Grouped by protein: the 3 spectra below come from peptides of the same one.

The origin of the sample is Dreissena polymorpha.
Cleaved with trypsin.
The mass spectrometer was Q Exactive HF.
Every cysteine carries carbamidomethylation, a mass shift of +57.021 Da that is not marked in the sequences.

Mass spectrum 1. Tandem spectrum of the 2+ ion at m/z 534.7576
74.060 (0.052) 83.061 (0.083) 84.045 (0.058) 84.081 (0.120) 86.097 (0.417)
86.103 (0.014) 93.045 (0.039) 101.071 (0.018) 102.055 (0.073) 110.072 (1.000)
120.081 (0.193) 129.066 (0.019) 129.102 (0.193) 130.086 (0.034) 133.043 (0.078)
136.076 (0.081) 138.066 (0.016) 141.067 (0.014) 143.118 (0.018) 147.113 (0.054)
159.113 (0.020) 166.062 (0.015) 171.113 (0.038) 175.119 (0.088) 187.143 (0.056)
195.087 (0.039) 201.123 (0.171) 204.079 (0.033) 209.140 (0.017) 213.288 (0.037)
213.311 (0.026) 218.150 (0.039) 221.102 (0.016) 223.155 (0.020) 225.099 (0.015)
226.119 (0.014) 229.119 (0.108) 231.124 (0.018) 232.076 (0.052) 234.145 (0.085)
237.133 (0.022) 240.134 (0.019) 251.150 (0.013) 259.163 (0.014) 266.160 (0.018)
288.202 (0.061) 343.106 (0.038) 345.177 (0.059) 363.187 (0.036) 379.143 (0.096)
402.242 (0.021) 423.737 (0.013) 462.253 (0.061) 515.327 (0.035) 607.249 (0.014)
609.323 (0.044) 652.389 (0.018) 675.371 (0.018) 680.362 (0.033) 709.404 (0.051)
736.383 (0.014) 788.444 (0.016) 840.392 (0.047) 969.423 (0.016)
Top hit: VECAFVESK
Assignment confidence: secure
Matched peaks:
imm(F) 120.081
y1-H2O 129.102
a2 201.123
imm(K-NH3) 84.081
b2 229.119
CAF internal 379.143
y2 234.145
imm(C(cam)) 133.043
imm(E) 102.055
y4 462.253
y3-H2O 345.177
imm(E-H2O) 84.045
y1 147.113
y7 840.392
y5 609.323
y3 363.187
y1-NH3 130.086
y6 680.362
b5 607.249

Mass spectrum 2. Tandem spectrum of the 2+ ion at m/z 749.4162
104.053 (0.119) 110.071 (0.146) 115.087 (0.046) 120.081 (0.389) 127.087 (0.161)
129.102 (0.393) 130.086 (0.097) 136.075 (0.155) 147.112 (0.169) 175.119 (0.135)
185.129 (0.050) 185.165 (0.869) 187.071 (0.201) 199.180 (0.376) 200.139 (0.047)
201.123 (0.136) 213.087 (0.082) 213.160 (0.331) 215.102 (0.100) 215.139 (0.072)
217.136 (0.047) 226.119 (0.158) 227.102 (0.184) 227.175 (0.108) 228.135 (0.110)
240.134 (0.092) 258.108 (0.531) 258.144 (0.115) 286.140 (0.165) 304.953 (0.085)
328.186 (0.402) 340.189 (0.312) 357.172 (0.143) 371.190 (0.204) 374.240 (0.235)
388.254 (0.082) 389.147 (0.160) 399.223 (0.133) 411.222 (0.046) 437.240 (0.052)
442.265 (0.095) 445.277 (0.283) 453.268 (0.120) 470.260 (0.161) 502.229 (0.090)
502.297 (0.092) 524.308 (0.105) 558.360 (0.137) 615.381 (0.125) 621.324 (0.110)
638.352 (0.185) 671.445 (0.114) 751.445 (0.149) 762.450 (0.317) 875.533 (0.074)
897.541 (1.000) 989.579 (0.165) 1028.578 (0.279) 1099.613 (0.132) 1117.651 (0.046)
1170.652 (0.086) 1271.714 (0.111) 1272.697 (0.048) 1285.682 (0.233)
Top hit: LVDAAMPELLANIK
Assignment confidence: probable
Matched peaks:
y8 897.541
a2 185.165
DAA internal 258.108
b3 328.186
y1-H2O 129.102
LL-CO internal 199.180
b2 213.160
PEL internal 340.189
y4 445.277
y9 1028.578
y3 374.240
y12 1285.682
DA internal 187.071
PELLAN internal 638.352
PE internal 227.102
y1 147.112
VDA internal 286.140
b5 470.260
DAAM internal 389.147
y5 558.360
b4 399.223
y10 1099.613
PELL internal 453.268
imm(M) 104.053
y6 671.445
NI internal 228.135
LL internal 227.175
PELLA internal 524.308
VD internal 215.102
y1-NH3 130.086
a5 442.265
y11 1170.652
LA internal 185.129
NI-CO internal 200.139

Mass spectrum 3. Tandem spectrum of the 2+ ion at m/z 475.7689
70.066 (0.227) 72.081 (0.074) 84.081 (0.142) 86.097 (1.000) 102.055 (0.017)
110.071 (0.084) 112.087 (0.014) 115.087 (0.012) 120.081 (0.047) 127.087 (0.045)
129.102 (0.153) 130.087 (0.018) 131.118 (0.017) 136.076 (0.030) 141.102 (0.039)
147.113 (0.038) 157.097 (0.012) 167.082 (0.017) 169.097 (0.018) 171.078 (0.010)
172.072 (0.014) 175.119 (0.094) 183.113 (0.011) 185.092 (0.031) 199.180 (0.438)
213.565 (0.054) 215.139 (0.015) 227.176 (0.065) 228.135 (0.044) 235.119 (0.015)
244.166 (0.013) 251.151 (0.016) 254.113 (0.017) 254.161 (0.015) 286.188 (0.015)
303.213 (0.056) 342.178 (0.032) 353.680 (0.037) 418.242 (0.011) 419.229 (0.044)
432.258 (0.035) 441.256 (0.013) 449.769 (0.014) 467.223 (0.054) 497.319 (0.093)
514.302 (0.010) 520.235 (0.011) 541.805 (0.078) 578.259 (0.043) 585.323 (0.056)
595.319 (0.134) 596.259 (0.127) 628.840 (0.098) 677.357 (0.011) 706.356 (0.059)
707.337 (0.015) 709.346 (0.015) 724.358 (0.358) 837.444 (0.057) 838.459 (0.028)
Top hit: LIEYERK
Assignment confidence: secure
Matched peaks:
imm(L/I) 86.097
a2 199.180
y5 724.358
y1-H2O 129.102
imm(K-NH3) 84.081
y4 595.319
b2 227.176
y5-H2O 706.356
y6 837.444
y2 303.213
y6++ 419.229
EYER internal 578.259
y1 147.113
y5-H2O++ 353.680
y3 432.258
imm(Y) 136.076
y1-NH3 130.087
imm(E) 102.055
y5-NH3 707.337
y2-NH3 286.188
imm(R-NH3) 112.087

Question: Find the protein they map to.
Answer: Malate dehydrogenase (DPMN_015917, A0A9D4S426).

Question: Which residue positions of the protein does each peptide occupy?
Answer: VECAFVESK (273-281), LIEYERK (308-314), LVDAAMPELLANIK (315-328).

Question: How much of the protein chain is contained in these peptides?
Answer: Coverage: 30 of 337 residues, 9%.